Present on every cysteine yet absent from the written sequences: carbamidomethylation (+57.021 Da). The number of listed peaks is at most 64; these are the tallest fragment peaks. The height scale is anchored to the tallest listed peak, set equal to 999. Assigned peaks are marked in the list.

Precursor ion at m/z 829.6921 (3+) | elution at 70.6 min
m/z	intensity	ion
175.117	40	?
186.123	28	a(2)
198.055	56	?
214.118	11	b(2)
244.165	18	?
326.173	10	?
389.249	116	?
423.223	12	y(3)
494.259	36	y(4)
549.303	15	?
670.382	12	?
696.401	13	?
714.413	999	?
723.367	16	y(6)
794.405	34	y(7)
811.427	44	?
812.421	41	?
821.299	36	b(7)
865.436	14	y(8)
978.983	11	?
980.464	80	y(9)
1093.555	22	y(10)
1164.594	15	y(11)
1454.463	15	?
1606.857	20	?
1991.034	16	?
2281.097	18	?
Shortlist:
1. NVDM[Oxidation]SEEMQQDAIDAATQAFEK 85%
Theoretical neutral mass: 2486.0577 Da
Explained intensity: 17%
Cleavages seen: 10 of 21
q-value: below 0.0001
Taxon: Schistosoma mansoni
Order not shown by the fragments: N1-V2, D3-E7, M8-D11, T17-Q18, F20-K22

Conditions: Sample: Schistosoma mansoni. The sample: material: esophageal fragment of adult worm; time: adult, 45 days after mouse infection. The sample was digested using trypsin. The mass spectrometer used for acquisition was Q Exactive HF.